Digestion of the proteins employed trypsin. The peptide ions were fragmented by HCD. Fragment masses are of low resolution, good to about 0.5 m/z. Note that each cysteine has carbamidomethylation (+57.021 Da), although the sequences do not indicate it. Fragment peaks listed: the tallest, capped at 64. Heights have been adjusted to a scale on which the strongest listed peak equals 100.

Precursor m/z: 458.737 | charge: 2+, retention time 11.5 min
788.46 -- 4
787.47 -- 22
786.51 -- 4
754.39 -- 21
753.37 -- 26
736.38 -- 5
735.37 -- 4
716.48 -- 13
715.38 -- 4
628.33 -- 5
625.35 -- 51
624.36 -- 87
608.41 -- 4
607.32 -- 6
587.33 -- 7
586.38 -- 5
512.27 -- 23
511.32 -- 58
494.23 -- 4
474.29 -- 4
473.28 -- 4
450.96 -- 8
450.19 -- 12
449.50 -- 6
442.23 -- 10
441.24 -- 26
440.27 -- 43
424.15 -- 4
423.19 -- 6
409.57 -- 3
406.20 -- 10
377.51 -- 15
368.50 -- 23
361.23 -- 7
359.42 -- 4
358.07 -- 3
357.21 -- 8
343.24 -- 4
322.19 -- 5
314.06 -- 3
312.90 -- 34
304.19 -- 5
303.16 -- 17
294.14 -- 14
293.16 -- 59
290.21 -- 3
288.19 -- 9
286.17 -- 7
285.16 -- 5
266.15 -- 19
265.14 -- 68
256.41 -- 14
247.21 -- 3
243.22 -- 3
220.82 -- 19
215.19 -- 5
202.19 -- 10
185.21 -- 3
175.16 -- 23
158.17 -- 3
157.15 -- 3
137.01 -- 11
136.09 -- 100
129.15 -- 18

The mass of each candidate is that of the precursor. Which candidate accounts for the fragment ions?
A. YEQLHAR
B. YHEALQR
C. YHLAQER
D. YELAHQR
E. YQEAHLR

D
Ion types: b and y; matched: 6 for A, 4 for B, 5 for C, 11 for D and 6 for E.

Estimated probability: 0.99
What each peak is:
ion	m/z
y5	624.36
a2	265.14
b2	293.16
y4	511.32
y3	440.27
y5²⁺	312.90
y6	753.37
y1	175.16
y4 iso1	512.27
y2	303.16
y6²⁺	377.51
y4²⁺	256.41
b3	406.20
y2-NH3	286.17
y3-NH3	423.19
y5-NH3	607.32
y2-H2O	285.16
y6-NH3	736.38
y4-NH3	494.23
y6-H2O	735.37
y1-H2O	157.15